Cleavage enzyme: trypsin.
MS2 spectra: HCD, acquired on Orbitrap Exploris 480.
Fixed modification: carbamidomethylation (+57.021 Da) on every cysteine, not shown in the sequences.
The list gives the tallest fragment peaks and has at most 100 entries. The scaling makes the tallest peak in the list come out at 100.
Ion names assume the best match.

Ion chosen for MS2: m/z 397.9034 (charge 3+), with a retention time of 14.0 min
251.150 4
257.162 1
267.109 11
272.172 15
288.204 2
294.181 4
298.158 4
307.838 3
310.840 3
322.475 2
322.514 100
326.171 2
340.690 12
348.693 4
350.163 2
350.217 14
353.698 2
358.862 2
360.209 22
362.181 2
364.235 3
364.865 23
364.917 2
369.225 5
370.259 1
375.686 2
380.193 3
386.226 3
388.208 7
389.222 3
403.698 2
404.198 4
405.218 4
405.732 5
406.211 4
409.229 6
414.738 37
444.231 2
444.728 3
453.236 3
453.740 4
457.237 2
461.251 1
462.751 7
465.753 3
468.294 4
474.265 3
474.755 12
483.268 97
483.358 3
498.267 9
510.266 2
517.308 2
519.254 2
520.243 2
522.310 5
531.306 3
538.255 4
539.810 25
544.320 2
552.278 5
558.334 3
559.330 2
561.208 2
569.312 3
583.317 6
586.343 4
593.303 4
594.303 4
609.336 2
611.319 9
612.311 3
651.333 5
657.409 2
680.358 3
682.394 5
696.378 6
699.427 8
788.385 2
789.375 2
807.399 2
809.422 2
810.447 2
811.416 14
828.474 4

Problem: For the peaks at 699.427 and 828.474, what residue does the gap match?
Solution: Taking the difference yields 129.047, in agreement with glutamate (E), residue mass 129.043.

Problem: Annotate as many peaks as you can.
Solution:
y2: 272.172
y8^3: 322.514
y6^2: 350.217
y9^3: 360.209
internal LHE-H2O: 362.181
b3: 364.235
internal LHE: 380.193
y7-H2O^2: 405.732
y7^2: 414.738
y8-H2O^2: 474.265
y8-NH3^2: 474.755
y8^2: 483.268
y9^2: 539.810
y5-NH3: 569.312
y5: 586.343
y6-NH3: 682.394
y6: 699.427
y7: 828.474

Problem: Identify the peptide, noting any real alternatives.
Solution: LLHELGTRPR (99%)